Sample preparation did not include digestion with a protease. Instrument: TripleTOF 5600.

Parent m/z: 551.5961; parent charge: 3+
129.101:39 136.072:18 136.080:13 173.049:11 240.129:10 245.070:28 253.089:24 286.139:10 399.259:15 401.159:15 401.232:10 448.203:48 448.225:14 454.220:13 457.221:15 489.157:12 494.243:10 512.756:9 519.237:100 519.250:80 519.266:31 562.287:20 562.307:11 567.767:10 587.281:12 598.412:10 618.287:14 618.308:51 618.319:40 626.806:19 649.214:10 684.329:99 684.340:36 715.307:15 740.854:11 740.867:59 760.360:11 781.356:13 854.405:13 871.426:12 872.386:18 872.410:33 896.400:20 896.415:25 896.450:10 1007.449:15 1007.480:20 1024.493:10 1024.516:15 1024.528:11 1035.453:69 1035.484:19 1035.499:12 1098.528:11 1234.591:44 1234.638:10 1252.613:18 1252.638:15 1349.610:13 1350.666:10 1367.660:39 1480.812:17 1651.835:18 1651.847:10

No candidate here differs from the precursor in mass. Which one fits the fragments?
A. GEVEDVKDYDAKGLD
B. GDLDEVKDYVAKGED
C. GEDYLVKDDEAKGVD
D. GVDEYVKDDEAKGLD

GDLDEVKDYVAKGED, labeled B. The b and y ion matches total 13 for A, 20 for B, 4 for C and 5 for D.

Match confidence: 0.99
Assigned peaks: b2 at 173.049; y2-H2O at 245.070; b3 at 286.139; b4 at 401.159; y4 at 448.203; y13^3+ at 494.243; y9^2+ at 512.756; y5 at 519.237; y10^2+ at 562.287; b10^2+ at 567.767; y11-NH3^2+ at 618.287; y6 at 618.308; y11^2+ at 626.806; y12^2+ at 684.329; y13^2+ at 740.867; b14^2+ at 760.360; y7 at 781.356; b8-H2O at 854.405; b8 at 872.410; y8 at 896.400; y9-NH3 at 1007.480; y9 at 1024.493; b9 at 1035.453; y11-H2O at 1234.591; y11 at 1252.613; y12-H2O at 1349.610; y12 at 1367.660